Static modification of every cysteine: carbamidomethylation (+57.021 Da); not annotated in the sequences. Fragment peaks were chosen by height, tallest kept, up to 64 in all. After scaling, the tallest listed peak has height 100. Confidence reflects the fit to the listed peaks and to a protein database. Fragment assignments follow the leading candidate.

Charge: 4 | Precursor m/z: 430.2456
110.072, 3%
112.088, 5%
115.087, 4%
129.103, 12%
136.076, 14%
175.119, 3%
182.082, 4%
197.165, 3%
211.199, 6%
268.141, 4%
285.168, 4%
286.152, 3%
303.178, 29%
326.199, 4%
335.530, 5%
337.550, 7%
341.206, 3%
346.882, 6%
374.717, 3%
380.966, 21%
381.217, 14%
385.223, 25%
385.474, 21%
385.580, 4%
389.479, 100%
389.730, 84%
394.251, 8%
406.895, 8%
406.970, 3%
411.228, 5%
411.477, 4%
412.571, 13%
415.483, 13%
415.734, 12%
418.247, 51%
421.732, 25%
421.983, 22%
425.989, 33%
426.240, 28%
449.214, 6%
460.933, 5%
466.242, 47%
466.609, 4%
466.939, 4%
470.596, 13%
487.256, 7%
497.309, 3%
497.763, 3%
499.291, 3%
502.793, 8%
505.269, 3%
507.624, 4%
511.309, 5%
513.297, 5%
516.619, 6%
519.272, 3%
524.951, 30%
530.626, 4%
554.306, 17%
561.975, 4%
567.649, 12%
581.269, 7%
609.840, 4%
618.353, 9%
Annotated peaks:
182.082 y1 +Y
466.242 y3 +QR
581.269 y4 +D
530.626 y12(3+)
346.882 b8(3+)
418.247 b10(3+) +VD
460.933 b11(3+) +Q
449.214 y3-17
511.309 b8-17(2+)
618.353 b10-17(2+)
425.989 parent-17(4+)
385.223 int. REV
112.088 imm. R-17
136.076 imm. Y
426.240 parent-17(4+) M+1
Rank 1: KIRARQREVDQRY
Match confidence: 0.99
Could also be: none in contention
Calculated monoisotopic mass: 1716.9496 Da
Explained intensity: 30%
Backbone bonds with an ion: 6 of 12
Source protein: Spectrin alpha chain (A0A1I8HD84)
Organism: Macrostomum lignano
Termini: one end was not made by the enzyme
Order not fixed by the main ion series: I2-E8

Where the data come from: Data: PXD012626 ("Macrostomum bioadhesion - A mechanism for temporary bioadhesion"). The sample was taken from Macrostomum lignano. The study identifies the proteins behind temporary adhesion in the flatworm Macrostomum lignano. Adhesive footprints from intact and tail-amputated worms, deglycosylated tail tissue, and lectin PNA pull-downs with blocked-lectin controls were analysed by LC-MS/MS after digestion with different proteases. Sample details: strain: DV1; material: tail tissue; extract: deglycosylated. Protease for the digest: Lys-N. MS instrument: Q Exactive | fragmentation: HCD.